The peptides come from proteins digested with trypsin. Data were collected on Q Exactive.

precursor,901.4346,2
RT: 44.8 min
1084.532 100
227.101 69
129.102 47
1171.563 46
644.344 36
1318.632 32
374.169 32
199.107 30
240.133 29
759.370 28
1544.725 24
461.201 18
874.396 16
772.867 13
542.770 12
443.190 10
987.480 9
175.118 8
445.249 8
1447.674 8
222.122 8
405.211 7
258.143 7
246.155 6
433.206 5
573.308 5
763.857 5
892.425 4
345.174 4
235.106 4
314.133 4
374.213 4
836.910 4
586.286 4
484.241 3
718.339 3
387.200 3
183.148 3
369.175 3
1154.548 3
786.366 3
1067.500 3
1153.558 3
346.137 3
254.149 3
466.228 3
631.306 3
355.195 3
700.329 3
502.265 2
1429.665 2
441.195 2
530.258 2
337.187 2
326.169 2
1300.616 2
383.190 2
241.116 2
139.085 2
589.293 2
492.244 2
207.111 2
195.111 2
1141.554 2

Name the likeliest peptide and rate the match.
1. EKPEFSPLDDAQAQAR: 99%

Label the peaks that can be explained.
{"175.118": "y1", "199.107": "int(PE-CO)", "207.111": "int(FS-CO)", "227.101": "int(PE)", "235.106": "int(FS)", "240.133": "b2-H2O", "241.116": "b2-NH3", "246.155": "y2", "258.143": "b2", "326.169": "int(PLD)", "337.187": "b3-H2O", "355.195": "b3", "374.169": "int(PEF)", "374.213": "y3", "441.195": "int(PLDD)", "445.249": "y4", "461.201": "int(PEFS)", "466.228": "b4-H2O", "484.241": "b4", "502.265": "int(KPEF)", "542.770": "y10^2", "573.308": "y5", "586.286": "y11^2", "631.306": "b5", "644.344": "y6", "700.329": "b6-H2O", "718.339": "b6", "759.370": "y7", "763.857": "y14-H2O^2", "772.867": "y14^2", "836.910": "y15^2", "874.396": "y8", "892.425": "p-H2O^2", "987.480": "y9", "1067.500": "y10-NH3", "1084.532": "y10", "1153.558": "y11-H2O", "1171.563": "y11", "1300.616": "y12-H2O", "1318.632": "y12", "1429.665": "y13-H2O", "1447.674": "y13", "1544.725": "y14"}

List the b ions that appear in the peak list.
b2, b3, b4, b5 and b6.